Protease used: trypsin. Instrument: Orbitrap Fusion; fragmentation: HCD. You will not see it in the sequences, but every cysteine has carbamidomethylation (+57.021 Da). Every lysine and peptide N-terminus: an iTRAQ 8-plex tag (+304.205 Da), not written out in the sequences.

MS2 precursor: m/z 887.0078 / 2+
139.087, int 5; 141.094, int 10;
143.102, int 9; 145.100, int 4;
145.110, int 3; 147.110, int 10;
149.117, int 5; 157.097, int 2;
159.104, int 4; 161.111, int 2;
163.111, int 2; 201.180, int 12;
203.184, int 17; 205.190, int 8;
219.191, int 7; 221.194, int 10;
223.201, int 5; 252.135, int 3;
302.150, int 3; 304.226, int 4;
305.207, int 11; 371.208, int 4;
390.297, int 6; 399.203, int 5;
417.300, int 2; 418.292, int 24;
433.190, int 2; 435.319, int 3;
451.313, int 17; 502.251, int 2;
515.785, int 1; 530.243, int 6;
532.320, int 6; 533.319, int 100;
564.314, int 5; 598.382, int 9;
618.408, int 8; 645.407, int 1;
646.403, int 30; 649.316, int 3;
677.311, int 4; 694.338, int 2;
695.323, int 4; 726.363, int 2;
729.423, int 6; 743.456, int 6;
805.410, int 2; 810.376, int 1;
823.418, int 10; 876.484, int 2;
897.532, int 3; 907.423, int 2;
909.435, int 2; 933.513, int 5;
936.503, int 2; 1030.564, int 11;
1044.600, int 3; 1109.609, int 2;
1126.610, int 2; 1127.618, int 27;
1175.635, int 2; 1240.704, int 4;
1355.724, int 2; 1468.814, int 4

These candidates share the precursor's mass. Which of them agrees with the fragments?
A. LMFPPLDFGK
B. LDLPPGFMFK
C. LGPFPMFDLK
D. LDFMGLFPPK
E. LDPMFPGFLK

Answer B: LDLPPGFMFK. Matched ions (b and y): 3 for A, 18 for B, 3 for C, 5 for D and 5 for E.

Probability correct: 99%
Ion assignments:
y_1 451.31
y_2 598.38
y_3 729.42
y_4 876.48
y_5 933.51
y_6 1030.56
y_6(2+) 515.79
y_7 1127.62
y_7(2+) 564.31
y_8 1240.70
y_9 1355.72
b_1 418.29
b_2 533.32
b_3 646.40
b_4 743.46
b_6 897.53
b_7 1044.60
b_8 1175.64
a_1 390.30
a_3 618.41
PPG internal 252.14
PGF internal 302.15
PPGF internal 399.20
PGFM internal 433.19
PPGFM internal 530.24
PPGFMF internal 677.31